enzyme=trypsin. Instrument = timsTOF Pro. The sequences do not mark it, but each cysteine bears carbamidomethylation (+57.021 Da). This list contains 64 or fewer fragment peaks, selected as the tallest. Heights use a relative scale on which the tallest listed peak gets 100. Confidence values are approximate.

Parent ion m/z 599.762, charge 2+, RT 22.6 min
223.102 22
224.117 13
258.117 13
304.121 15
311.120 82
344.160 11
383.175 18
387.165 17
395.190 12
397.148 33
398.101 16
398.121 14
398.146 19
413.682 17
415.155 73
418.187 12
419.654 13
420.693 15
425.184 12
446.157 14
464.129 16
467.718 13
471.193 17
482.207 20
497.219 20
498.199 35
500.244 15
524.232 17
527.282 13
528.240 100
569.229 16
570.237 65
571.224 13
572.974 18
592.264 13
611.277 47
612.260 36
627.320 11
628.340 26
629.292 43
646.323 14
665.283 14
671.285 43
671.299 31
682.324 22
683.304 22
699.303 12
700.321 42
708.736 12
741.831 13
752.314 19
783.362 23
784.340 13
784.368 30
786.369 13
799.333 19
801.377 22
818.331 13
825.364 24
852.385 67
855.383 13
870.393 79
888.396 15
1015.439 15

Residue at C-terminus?
Glutamate, i.e. E.

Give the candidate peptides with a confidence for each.
NDGQITATSYE, confident

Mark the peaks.
311.12 y2 +YE, 570.24 y5 +ATS, 671.29 y6 +T, 784.37 y7 +I, 415.16 b4, 528.24 b5 +I, 629.29 b6 +T, 700.32 b7 +A, 801.38 b8 +T, 888.40 b9 +S, 397.15 b4-18, 611.28 b6-18, 612.26 b6-17, 682.32 b7-18, 683.30 b7-17, 783.36 b8-18, 784.34 b8-17, 870.39 b9-18, 500.24 a5